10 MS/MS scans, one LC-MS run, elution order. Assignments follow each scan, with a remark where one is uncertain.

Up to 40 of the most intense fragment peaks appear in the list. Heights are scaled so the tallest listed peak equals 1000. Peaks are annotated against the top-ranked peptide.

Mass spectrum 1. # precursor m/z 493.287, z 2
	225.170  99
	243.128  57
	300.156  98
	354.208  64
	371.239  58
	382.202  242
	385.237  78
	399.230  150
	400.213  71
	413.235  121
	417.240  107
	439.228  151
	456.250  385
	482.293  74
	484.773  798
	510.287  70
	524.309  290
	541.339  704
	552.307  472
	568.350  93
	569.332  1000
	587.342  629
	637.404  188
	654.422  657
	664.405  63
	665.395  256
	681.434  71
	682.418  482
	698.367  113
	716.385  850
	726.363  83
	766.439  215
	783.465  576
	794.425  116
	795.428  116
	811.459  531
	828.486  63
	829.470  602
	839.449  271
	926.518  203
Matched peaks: y3 +IER (417.240), y5 +GL (587.342), y6 +E (716.385), y7 +I (829.470), b3 +RIE (399.230), b4 +G (456.250), b5 +L (569.332), b6 +I (682.418), b7 +E (811.459), y3-NH3 (400.213), y6-H2O (698.367), b3-NH3 (382.202), b4-NH3 (439.228), b5-NH3 (552.307), b6-H2O (664.405), b6-NH3 (665.395), b7-NH3 (794.425), a3 (371.239), a5 (541.339), a6 (654.422), a7 (783.465), p-NH3^2+ (484.773), internal IEGL (413.235), b7-NH3 isotope (795.428)
Top hit: RIEGLIER 98%

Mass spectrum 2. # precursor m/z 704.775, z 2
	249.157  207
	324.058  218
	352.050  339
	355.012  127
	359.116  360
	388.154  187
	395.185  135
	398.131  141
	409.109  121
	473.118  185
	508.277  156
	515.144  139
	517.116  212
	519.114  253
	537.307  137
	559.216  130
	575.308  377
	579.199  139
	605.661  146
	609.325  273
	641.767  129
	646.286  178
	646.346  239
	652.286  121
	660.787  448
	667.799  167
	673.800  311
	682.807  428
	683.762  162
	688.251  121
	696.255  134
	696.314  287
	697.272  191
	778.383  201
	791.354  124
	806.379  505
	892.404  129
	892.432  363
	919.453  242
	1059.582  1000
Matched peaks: nothing assigned
Top hit: unidentified

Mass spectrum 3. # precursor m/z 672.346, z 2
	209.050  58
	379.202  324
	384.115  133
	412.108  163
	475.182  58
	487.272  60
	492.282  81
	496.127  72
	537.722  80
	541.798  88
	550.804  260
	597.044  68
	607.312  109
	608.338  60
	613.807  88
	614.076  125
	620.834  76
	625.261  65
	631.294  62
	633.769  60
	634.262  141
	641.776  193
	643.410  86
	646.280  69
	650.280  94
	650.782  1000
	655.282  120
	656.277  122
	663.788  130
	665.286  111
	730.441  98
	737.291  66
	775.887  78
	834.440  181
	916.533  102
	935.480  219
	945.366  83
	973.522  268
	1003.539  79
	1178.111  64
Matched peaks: y6 (643.410), y7 +S (730.441), y9 +SW (1003.539), y10^2+ +P (550.804), y10-H2O^2+ (541.798)
Top hit: ENPSWSVVQVAK 90%

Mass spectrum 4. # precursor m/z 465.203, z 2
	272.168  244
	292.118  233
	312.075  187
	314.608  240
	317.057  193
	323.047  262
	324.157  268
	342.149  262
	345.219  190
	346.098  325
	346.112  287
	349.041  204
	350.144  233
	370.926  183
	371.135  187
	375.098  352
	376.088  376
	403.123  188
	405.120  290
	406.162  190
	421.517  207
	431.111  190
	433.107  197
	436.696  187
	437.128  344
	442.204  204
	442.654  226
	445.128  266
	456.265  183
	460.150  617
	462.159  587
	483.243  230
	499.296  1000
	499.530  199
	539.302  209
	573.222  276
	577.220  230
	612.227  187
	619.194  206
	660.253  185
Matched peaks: y2 +PR (272.168)
Top hit: MADPGEGPR 25% or another sequence or form 75%

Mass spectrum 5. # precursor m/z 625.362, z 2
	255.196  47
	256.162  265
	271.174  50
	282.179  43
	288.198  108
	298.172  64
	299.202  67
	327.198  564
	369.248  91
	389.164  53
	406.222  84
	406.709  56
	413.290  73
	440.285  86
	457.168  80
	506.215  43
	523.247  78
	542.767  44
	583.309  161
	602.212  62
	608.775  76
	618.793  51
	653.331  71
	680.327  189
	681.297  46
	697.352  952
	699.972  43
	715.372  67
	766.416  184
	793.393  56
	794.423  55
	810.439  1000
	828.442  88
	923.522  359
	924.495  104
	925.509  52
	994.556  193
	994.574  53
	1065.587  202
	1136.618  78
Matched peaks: y8 (923.522), y9 +A (994.574), y10 +A (1065.587), b3 +ALA (256.162), b4 +A (327.198), a4 (299.202)
Top hit: ALAAYRASLVSK 45% or another sequence or form 55%

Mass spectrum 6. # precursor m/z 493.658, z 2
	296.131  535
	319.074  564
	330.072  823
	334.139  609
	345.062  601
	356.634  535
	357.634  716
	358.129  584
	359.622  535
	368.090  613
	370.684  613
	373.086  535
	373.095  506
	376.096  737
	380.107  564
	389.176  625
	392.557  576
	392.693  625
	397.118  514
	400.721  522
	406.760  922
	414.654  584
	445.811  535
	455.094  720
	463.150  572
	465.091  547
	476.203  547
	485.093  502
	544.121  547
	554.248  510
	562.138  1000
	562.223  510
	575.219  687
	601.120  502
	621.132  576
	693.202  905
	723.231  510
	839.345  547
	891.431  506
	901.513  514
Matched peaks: nothing assigned
Top hit: unassigned

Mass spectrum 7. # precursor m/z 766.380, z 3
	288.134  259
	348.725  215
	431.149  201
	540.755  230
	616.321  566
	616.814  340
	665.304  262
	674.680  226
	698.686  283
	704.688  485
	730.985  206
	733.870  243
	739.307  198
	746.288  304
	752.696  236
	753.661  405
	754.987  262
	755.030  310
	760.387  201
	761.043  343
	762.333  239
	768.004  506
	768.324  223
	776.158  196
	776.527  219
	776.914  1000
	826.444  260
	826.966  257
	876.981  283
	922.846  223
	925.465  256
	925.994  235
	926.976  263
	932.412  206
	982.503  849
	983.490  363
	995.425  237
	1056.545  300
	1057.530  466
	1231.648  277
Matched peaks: nothing assigned
Top hit: none found

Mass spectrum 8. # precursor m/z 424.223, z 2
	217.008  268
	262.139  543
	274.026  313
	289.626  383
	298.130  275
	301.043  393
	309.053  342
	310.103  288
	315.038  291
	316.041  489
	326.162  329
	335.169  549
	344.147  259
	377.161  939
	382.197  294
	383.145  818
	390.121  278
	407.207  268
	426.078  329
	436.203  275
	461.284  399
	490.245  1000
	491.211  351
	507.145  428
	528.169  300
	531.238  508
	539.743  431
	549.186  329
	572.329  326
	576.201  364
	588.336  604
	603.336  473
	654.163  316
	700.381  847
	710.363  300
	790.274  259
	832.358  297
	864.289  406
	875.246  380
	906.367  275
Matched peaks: nothing assigned
Top hit: unidentified

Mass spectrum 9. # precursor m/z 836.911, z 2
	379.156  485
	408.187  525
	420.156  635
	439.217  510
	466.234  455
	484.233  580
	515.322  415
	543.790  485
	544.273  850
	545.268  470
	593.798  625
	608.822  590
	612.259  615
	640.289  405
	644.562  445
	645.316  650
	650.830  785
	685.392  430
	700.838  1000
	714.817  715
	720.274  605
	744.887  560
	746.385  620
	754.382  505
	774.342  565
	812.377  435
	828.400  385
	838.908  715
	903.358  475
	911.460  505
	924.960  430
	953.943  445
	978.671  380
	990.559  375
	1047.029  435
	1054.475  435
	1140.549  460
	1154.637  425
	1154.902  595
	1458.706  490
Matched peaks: nothing assigned
Top hit: unidentified

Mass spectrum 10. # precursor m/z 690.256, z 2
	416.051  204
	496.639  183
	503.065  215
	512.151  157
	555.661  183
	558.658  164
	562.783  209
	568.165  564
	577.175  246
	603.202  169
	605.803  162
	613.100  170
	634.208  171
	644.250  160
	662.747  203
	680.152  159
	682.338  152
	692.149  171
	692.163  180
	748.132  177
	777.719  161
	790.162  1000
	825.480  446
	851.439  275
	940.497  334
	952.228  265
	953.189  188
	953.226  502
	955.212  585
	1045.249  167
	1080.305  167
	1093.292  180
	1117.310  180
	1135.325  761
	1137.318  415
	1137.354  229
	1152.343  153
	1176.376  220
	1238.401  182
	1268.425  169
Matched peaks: nothing assigned
Top hit: no reliable match

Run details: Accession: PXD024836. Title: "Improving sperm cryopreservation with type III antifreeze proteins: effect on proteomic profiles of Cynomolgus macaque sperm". The sample: organism: Macaca fascicularis; material: sperm. Peptides were produced with trypsin as the protease. Recorded on timsTOF Pro.